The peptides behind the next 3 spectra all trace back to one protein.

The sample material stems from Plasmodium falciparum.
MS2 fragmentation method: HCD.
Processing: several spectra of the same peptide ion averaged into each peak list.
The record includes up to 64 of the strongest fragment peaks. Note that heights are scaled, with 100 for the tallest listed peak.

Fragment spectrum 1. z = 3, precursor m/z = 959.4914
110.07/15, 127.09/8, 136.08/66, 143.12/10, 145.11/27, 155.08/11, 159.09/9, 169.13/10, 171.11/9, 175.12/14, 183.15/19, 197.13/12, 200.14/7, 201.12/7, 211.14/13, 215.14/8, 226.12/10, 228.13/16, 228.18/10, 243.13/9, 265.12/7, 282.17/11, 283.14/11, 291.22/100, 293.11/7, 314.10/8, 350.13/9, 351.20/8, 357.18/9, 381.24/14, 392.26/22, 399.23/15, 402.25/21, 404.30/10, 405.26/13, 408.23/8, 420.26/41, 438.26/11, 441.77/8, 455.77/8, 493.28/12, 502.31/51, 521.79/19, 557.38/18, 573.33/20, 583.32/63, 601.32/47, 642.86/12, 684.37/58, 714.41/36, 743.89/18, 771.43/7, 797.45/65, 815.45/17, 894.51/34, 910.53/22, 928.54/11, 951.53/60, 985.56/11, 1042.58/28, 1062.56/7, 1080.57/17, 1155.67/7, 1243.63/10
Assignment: (+144.10)-HVGYLTIGGIESDFYEGPLTYEK(+144.10) 0.99
Identified fragments:
m/z 110.07: Imm-H
m/z 127.09: internal GP-CO
m/z 136.08: Imm-Y
m/z 143.12: internal IG-CO
m/z 145.11: whole tag
m/z 155.08: internal GP
m/z 171.11: internal IG
m/z 183.15: internal PL-CO
m/z 197.13: internal LT-H2O
m/z 211.14: internal PL
m/z 215.14: internal LT
m/z 228.13: internal IGG
m/z 243.13: internal IE
m/z 265.12: internal TY
m/z 282.17: b1
m/z 291.22: y1
m/z 293.11: internal YE
m/z 350.13: internal SDF
m/z 357.18: internal GGIE
m/z 381.24: b2
m/z 402.25: y2-H2O
m/z 408.23: b6²⁺
m/z 420.26: y2
m/z 438.26: b3
m/z 455.77: b7-H2O²⁺
m/z 493.28: b8²⁺
m/z 521.79: b9²⁺
m/z 573.33: a4
m/z 583.32: y3
m/z 601.32: b4
m/z 642.86: b11²⁺
m/z 684.37: y4
m/z 714.41: b5
m/z 743.89: b13²⁺
m/z 815.45: b6
m/z 894.51: y6
m/z 910.53: b7-H2O
m/z 928.54: b7
m/z 951.53: y7
m/z 985.56: b8
m/z 1042.58: b9
m/z 1062.56: y8-H2O
m/z 1080.57: y8
m/z 1155.67: b10
m/z 1243.63: y9

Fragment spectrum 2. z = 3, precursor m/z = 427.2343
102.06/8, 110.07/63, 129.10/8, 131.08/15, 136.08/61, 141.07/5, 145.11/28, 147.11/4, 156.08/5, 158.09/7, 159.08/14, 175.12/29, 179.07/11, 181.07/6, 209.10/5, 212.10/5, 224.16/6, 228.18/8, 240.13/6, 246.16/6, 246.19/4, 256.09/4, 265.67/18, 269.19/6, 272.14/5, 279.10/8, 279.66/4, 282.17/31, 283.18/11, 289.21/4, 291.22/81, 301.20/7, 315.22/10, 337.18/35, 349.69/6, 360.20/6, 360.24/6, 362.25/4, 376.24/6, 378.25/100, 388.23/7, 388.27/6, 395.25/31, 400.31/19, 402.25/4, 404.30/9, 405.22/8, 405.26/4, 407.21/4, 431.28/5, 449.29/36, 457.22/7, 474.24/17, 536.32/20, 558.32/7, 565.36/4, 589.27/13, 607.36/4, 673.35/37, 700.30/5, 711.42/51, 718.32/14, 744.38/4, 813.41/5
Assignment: (+144.10)-HLYDASASK(+144.10) 0.99
Identified fragments:
m/z 110.07: Imm-H
m/z 131.08: internal AS-CO
m/z 136.08: Imm-Y
m/z 141.07: internal AS-H2O
m/z 145.11: whole tag
m/z 159.08: internal AS
m/z 279.10: internal YD
m/z 279.66: b3²⁺
m/z 282.17: b1
m/z 291.22: y1
m/z 337.18: b4²⁺
m/z 360.24: y2-H2O
m/z 378.25: y2
m/z 395.25: b2
m/z 407.21: b6-H2O²⁺
m/z 431.28: y3-H2O
m/z 449.29: y3
m/z 536.32: y4
m/z 558.32: b3
m/z 607.36: y5
m/z 673.35: b4
m/z 744.38: b5
m/z 813.41: b6-H2O

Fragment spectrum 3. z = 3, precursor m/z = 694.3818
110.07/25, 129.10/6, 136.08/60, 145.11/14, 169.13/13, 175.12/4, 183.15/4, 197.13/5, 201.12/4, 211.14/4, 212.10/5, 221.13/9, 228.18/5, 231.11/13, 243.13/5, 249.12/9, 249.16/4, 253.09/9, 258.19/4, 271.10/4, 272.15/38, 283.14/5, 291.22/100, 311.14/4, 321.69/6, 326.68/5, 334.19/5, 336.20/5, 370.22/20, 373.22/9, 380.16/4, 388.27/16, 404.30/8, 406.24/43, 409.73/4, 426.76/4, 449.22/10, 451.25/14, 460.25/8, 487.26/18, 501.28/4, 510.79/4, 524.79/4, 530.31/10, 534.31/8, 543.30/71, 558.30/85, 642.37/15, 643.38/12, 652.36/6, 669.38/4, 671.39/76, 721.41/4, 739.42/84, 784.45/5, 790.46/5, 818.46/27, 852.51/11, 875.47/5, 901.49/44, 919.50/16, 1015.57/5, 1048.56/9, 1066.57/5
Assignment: (+144.10)-IDNALFTFYLPVHDK(+144.10) 0.99
Identified fragments:
m/z 110.07: Imm-H
m/z 136.08: Imm-Y
m/z 145.11: whole tag
m/z 169.13: internal PV-CO
m/z 183.15: internal LP-CO
m/z 197.13: internal PV
m/z 211.14: internal LP
m/z 221.13: internal FT-CO
m/z 231.11: internal FT-H2O
m/z 249.12: internal FT
m/z 253.09: internal HD
m/z 258.19: b1
m/z 272.15: y3²⁺
m/z 283.14: internal FY-CO
m/z 291.22: y1
m/z 311.14: internal FY
m/z 321.69: y4²⁺
m/z 334.19: internal PVH
m/z 370.22: y5²⁺
m/z 373.22: b2
m/z 406.24: y2
m/z 426.76: y6²⁺
m/z 449.22: internal PVHD
m/z 487.26: b3
m/z 530.31: a4
m/z 543.30: y3
m/z 558.30: b4
m/z 642.37: y4
m/z 643.38: a5
m/z 671.39: b5
m/z 721.41: y5-H2O
m/z 739.42: y5
m/z 790.46: a6
m/z 818.46: b6
m/z 852.51: y6
m/z 901.49: b7-H2O
m/z 919.50: b7
m/z 1015.57: y7
m/z 1048.56: b8-H2O
m/z 1066.57: b8

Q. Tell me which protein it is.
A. Plasmepsin IV (PMIV, Q8IM16).

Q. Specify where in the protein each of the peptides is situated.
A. HLYDASASK (177-185), IDNALFTFYLPVHDK (270-284), HVGYLTIGGIESDFYEGPLTYEK (285-307).

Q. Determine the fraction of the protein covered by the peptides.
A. 10% of the sequence (47 out of 449 residues).